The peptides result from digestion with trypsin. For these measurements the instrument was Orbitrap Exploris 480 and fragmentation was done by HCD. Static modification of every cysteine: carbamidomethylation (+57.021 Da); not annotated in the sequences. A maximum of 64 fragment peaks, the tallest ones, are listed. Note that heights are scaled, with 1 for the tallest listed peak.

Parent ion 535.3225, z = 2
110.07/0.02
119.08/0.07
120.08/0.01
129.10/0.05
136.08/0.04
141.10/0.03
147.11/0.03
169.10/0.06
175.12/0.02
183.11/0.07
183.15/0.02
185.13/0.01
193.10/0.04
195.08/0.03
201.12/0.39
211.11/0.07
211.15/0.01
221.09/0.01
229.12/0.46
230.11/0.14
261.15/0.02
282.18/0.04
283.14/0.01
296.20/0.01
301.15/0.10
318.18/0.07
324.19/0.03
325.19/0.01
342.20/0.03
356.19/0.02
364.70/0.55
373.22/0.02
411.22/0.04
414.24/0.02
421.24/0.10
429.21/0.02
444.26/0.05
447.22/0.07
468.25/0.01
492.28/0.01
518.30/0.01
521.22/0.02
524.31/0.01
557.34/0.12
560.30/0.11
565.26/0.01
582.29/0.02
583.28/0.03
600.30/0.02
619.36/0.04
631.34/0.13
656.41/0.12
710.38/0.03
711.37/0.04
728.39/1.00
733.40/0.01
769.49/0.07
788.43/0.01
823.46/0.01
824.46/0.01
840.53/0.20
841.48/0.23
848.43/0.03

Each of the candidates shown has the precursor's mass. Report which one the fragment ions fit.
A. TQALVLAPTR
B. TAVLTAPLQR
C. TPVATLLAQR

A, sequence TQALVLAPTR. Ion types: b and y; matched: 10 for A, 1 for B and 1 for C.

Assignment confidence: secure
Assignments: 175.12: y1, 373.22: y3, 444.26: y4, 557.34: y5, 656.41: y6, 769.49: y7, 840.53: y8, 230.11: b2, 301.15: b3, 414.24: b4, 356.19: y3-NH3, 283.14: b3-H2O